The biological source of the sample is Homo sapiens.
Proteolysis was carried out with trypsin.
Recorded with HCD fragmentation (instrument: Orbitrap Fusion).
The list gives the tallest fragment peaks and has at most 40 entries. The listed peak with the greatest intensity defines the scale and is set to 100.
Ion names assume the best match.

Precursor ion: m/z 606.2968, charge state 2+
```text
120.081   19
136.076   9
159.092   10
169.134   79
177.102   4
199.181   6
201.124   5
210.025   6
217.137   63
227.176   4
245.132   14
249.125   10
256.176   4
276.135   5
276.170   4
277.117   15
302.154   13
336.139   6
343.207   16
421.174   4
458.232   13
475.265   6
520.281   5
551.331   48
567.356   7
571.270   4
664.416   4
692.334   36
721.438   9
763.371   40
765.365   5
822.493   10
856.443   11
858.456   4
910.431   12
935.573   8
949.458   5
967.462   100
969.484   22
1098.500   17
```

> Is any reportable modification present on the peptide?
Affirmative: a heavy SILAC label on K11.

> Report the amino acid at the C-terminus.
It is lysine (K).

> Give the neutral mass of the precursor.
1210.579 Da, i.e. (m/z − 1.00728) × 2.

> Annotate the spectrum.
* 256.176 = y2
* 343.207 = y3
* 458.232 = y4
* 692.334 = y6
* 763.371 = y7
* 910.431 = y8
* 967.462 = y9
* 1098.500 = y10
* 245.132 = b2
* 302.154 = b3
* 949.458 = y9-H2O
* 217.137 = a2
* 276.135 = int. GFA
* 336.139 = int. MGF
* 421.174 = int. ASFD
* 120.081 = imm F

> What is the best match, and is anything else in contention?
- LMGFASFDSTK(+8.01) (confidence 0.99)

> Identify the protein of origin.
U4/U6.U5 small nuclear ribonucleoprotein 27 kDa protein (SNRNP27, Q8WVK2), residues 106 to 116.

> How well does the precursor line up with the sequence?
Calculation gives m/z 606.2965, hence an error of +0.6 ppm.

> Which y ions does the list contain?
y2, y3, y4, y6, y7, y8, y9 and y10.

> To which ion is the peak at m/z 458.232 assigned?
For m/z 458.232, the assignment is y4: the last 4 residues (DSTK), charge 1+.